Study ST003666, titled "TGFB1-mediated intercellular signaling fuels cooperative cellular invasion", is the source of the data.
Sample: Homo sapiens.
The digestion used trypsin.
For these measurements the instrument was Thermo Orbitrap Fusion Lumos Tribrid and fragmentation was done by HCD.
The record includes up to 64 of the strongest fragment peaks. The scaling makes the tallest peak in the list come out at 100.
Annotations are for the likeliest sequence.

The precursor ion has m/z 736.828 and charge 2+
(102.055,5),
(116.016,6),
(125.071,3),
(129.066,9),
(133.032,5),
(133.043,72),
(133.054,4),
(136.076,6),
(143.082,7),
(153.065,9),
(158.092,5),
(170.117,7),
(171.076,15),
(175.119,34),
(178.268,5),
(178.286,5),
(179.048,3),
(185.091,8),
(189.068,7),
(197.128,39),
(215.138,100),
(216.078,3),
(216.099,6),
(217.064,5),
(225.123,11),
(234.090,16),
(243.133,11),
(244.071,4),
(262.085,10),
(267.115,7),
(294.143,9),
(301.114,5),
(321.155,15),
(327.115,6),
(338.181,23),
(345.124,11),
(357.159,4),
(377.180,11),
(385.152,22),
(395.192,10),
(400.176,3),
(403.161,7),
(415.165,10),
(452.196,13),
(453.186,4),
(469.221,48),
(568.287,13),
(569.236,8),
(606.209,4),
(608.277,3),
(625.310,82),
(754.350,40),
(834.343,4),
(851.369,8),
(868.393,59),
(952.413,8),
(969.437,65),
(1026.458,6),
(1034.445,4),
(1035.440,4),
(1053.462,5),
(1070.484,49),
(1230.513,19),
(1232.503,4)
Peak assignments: y(1) +R at 175.119 | y(2) +Y at 338.181 | y(3) +M at 469.221 | y(4) +V at 568.287 | y(5) +G at 625.310 | y(6) +E at 754.350 | y(7) +N at 868.393 | y(8) +T at 969.437 | y(9) +T at 1070.484 | y(10) +C[Carbamidomethyl] at 1230.513 | b(2) +EI at 243.133 | b(3) +C[Carbamidomethyl] at 403.161 | y(1)-NH3 at 158.092 | y(2)-NH3 at 321.155 | y(3)-NH3 at 452.196 | y(5)-NH3 at 608.277 | y(7)-NH3 at 851.369 | y(8)-NH3 at 952.413 | y(9)-NH3 at 1053.462 | b(2)-H2O at 225.123 | b(3)-H2O at 385.152 | a(1) at 102.055 | a(2) at 215.138 | C[Carbamidomethyl]T-CO internal at 234.090 | C[Carbamidomethyl]T-H2O internal at 244.071 | C[Carbamidomethyl]T internal at 262.085 | NEG internal at 301.114 | Imm-C(cam) at 133.043 | Imm-Y at 136.076
Possible peptides:
- EIC[Carbamidomethyl]TTNEGVMYR	99%
Modified residues: carbamidomethylation on C3
Chemical formula: C60H97N17O22S2
Matched intensity: 75%
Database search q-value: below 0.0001
Protein: Fibronectin (FN1, P02751)
Protein's organism: Homo sapiens
Measured neutral mass: 1471.641 Da
Stretches of unproven order: E1-I2